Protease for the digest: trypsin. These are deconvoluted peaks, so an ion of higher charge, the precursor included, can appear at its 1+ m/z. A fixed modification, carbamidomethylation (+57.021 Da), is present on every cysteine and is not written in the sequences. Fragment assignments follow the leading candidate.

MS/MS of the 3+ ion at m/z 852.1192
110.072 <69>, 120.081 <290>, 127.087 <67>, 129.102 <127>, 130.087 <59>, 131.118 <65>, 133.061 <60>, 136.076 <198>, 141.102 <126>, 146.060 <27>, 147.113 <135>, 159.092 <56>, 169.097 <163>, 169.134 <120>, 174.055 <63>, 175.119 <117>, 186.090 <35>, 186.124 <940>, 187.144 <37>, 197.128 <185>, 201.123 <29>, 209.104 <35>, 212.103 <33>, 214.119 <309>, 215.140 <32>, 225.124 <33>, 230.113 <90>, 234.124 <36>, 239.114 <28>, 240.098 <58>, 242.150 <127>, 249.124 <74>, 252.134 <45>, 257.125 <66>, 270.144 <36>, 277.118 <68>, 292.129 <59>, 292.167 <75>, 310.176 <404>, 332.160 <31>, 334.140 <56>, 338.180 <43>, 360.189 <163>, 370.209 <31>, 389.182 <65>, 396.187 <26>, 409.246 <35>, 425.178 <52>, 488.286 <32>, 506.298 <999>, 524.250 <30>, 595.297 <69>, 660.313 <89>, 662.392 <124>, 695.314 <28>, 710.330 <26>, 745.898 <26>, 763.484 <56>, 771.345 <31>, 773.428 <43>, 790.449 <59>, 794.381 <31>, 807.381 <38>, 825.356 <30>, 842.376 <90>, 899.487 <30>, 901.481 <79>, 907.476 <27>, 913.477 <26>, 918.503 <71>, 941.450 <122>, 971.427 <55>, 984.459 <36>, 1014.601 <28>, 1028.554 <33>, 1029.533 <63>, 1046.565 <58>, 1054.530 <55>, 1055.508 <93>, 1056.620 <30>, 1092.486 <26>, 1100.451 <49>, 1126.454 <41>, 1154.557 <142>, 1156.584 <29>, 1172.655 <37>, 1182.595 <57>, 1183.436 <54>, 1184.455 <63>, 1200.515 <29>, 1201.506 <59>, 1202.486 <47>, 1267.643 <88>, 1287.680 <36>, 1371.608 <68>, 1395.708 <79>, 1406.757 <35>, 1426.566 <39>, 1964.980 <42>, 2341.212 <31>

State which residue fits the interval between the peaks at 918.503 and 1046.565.
The gap equals 128.062 and corresponds to glutamine (Q), which has a residue mass of 128.059.

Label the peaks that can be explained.
- immonium H, 110.07
- immonium F, 120.08
- y1-H2O+, 129.10
- y1-NH3+, 130.09
- immonium Y, 136.08
- y1+, 147.11
- int VP-CO, 169.13
- a2+, 186.12
- int VP, 197.13
- int AH, 209.10
- int TQ-H2O, 212.10
- b2+, 214.12
- int TQ, 230.11
- int LQ, 242.15
- int QQ, 257.13
- y2-H2O+, 292.17
- y2+, 310.18
- int QLQ, 370.21
- y3+, 409.25
- y4-H2O+, 488.29
- y4+, 506.30
- y6+, 662.39
- b14-H2O++, 745.90
- y7-NH3+, 773.43
- y7+, 790.45
- y8-NH3+, 901.48
- y8+, 918.50
- b9+, 984.46
- y9-NH3+, 1029.53
- y9+, 1046.57
- b10+, 1055.51
- b11+, 1154.56
- b12+, 1267.64
- b13+, 1395.71
- y21+, 2341.21

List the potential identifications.
NVFDTQAAHAVLQLQQQGVPVYK - 99%

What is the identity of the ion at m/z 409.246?
The peak at m/z 409.246 belongs to y3+, i.e. the last 3 residues (VYK), charge 1+.